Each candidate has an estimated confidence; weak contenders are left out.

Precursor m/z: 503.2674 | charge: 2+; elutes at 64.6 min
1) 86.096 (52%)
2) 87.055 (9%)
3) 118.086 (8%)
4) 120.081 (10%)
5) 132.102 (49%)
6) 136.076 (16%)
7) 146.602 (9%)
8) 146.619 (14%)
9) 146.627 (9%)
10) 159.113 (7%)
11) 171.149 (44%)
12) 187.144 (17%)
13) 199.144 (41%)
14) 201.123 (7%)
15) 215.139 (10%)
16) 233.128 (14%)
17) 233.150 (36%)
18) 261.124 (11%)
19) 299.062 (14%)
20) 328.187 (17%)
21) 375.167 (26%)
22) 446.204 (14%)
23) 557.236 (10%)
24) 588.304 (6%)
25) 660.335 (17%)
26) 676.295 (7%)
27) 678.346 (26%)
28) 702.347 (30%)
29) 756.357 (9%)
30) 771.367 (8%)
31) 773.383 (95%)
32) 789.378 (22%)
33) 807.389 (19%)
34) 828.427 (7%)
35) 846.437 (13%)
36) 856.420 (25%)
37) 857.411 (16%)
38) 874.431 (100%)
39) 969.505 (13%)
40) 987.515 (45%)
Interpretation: VVEPYNATL
Confidence: very strong
Modifications: none
Formula: C46H72N10O15
Error: +2.4 ppm
Intensity explained: 79%
Backbone bonds with an ion: 6 of 8
Measured neutral mass: 1004.520 Da
Assigned peaks:
132.102 y1
233.150 y2
678.346 y6
807.389 y7
199.144 b2
328.187 b3
588.304 b5
702.347 b6
773.383 b7
874.431 b8
215.139 y2-H2O
660.335 y6-H2O
789.378 y7-H2O
756.357 b7-NH3
856.420 b8-H2O
857.411 b8-NH3
171.149 a2
846.437 a8
233.128 internal-PY-CO
261.124 internal-PY
375.167 internal-PYN
446.204 internal-PYNA
86.096 immonium L/I
87.055 immonium N
136.076 immonium Y

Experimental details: Derived from Homo sapiens. Experimental condition: run type: fraction series; strain: SK-N-MC expressing HLA-A*02:01; material: cells; health: Ewing sarcoma; treatment: untreated; extract: HLA class I peptides (bb7.2 immunoprecipitation); fraction: 7. Take into account that no protease digestion was applied to these peptides. Note that the instrument was Orbitrap Fusion.